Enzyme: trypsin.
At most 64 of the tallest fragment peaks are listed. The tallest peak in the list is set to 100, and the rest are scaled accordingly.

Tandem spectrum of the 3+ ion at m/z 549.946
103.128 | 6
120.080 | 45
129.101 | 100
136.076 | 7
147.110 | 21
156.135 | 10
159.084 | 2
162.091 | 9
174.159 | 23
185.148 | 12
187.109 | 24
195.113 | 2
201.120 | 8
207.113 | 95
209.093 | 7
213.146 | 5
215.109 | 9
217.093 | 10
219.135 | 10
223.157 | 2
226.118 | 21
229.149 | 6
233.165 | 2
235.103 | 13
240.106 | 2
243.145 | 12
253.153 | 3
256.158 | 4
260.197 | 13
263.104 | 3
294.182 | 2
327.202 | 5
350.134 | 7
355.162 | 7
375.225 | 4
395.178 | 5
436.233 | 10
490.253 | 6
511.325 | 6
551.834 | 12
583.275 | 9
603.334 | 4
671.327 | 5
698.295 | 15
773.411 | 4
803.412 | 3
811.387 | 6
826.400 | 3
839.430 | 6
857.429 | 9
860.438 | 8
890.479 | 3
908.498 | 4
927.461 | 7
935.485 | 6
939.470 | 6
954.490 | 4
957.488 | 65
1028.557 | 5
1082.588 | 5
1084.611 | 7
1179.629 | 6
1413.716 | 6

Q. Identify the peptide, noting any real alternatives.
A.
1) SFDVNKPGAEIDDLK, 99%

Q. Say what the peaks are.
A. 120.080 = immonium F, 129.101 = y1-H2O, 147.110 = y1, 207.113 = a2, 217.093 = b2-H2O, 226.118 = internal PGA, 235.103 = b2, 243.145 = internal NK, 260.197 = y2, 263.104 = internal FD, 350.134 = b3, 355.162 = internal PGAE, 375.225 = y3, 490.253 = y4, 583.275 = internal PGAEID, 603.334 = y5, 803.412 = y7, 860.438 = y8, 939.470 = y9-H2O, 957.488 = y9, 1413.716 = y13

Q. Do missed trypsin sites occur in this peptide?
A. No, none.

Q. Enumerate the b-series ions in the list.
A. b2 and b3.